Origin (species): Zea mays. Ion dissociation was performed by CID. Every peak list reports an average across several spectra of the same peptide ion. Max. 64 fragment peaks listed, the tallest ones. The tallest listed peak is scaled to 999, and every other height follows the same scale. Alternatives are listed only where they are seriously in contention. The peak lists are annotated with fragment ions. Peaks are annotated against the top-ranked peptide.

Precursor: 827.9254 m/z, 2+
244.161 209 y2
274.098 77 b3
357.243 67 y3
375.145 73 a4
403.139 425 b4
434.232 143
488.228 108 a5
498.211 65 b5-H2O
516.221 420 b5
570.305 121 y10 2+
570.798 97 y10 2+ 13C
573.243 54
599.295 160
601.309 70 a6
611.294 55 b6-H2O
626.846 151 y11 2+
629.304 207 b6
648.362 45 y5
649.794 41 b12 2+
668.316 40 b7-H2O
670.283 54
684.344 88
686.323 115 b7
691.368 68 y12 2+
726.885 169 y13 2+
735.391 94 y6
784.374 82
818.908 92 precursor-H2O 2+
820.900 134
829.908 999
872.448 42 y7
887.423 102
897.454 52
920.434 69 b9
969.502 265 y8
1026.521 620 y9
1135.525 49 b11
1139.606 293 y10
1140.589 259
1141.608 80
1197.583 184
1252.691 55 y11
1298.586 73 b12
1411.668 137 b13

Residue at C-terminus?
Lysine, i.e. K.

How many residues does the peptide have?
15 residues in total.

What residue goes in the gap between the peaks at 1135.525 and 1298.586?
The observed gap, 163.061, agrees with the residue mass of tyrosine (Y), 163.063.

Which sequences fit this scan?
SDAEILGPHSQYLPK
Confidence: 99%
Other candidates: none found

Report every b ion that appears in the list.
b3, b4, b5, b6, b7, b9, b11, b12 and b13.

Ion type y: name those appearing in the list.
y2, y3, y5, y6, y7, y8, y9, y10, y11, y12 and y13.

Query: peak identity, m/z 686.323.
The identity of the m/z 686.323 peak is b7: the first 7 residues (SDAEILG), charge 1+.